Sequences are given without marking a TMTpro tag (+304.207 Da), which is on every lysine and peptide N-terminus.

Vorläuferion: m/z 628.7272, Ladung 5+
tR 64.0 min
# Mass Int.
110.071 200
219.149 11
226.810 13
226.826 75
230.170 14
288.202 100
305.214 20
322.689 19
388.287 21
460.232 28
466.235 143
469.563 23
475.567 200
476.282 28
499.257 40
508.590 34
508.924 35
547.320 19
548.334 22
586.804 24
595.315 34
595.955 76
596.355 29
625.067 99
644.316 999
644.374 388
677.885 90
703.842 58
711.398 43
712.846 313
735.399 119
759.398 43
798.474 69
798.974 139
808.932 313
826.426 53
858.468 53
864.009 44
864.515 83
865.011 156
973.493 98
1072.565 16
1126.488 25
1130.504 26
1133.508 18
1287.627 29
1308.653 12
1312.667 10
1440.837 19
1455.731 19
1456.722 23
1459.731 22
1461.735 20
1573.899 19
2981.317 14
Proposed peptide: YRQEFSGDHVFDYKDPASLTR
Est. probability: 98%
Mods: only the fixed ones | Monoisotopic mass: 3138.6020 Da | Precursor error: -0.8 ppm | Bond coverage: 11 of 20 | From protein: Small ribosomal subunit protein bS18 (rpsR, Q6MPB8) | Species: Bdellovibrio bacteriovorus | Neutral mass: 3138.600 Da
Fragment assignments:
  644.316 b8^2+
  644.374 y6
  808.932 y11^2+
  712.846 b9^2+
  475.567 b9^3+
  110.071 immonium H
  735.399 y10^2+
  677.885 y9^2+
  595.955 b12^3+
  703.842 b9-18^2+
  858.468 y12^2+
  826.426 internal-DYKD
  711.398 internal-DYK
  759.398 y7
  508.924 b10^3+ isotope
  508.590 b10^3+
  596.355 y8^2+
  1287.627 b8
  476.282 y4
  586.804 b7^2+
  548.334 internal-KD
  305.214 whole tag
  547.320 y5
  322.689 y6^2+

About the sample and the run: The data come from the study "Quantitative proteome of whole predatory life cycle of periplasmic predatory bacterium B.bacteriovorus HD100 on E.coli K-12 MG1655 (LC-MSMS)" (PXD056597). Species of origin: Bdellovibrio bacteriovorus HD100. Experimental condition: strain: HD100 and K-12 MG1655; material: cell pellet; genotype: wild type; medium: Ca/HEPES buffer. Protein digestion was performed with trypsin. Mass spectrometer: Orbitrap Fusion Lumos.